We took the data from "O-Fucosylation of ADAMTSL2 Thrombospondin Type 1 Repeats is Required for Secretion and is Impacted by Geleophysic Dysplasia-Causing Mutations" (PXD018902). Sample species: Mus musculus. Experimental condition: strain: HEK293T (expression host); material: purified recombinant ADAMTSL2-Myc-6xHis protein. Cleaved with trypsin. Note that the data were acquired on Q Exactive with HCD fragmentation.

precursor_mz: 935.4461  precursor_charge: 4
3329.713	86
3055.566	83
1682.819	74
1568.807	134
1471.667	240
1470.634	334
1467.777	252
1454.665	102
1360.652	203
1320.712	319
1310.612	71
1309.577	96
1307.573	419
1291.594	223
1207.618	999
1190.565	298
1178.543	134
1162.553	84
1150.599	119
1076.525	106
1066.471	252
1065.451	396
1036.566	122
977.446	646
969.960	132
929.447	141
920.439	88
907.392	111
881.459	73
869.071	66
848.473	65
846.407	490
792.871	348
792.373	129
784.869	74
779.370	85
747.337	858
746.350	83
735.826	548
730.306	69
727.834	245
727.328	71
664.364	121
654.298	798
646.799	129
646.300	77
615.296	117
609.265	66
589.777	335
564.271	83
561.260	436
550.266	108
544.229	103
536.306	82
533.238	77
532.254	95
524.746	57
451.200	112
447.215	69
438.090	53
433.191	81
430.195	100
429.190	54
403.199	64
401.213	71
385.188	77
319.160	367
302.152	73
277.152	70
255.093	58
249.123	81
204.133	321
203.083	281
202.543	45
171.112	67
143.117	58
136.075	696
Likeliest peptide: RPM(+15.99)DVYETGIEYIVAQGPTNQGLNVMVWNQN(+0.98)GK 0.98
Elemental formula: C163H252N44O53S2
Calculated monoisotopic mass: 3737.7818 Da
Intensity explained: 59%
Bonds covered: 20 of 32
Organism: Mus musculus
Annotated peaks: 204.13 (y2); 319.16 (y3); 447.22 (y4); 561.26 (y5); 747.34 (y6); 846.41 (y7); 977.45 (y8); 1076.53 (y9); 1190.57 (y10); 1360.65 (y12); 929.45 (y17 2+); 615.30 (b5); 907.39 (b7); 1065.45 (b9); 533.24 (b9 2+); 1178.54 (b10); 589.78 (b10 2+); 1307.57 (b11); 654.30 (b11 2+); 1470.63 (b12); 735.83 (b12 2+); 792.37 (b13 2+); 1682.82 (b14); 969.96 (b17 2+); 430.20 (y4-NH3); 544.23 (y5-NH3); 730.31 (y6-NH3); 920.44 (y17-H2O 2+); 727.33 (b12-NH3 2+); 143.12 (internal-GI-CO); 171.11 (internal-GI); 277.15 (internal-YI); 136.08 (immonium Y)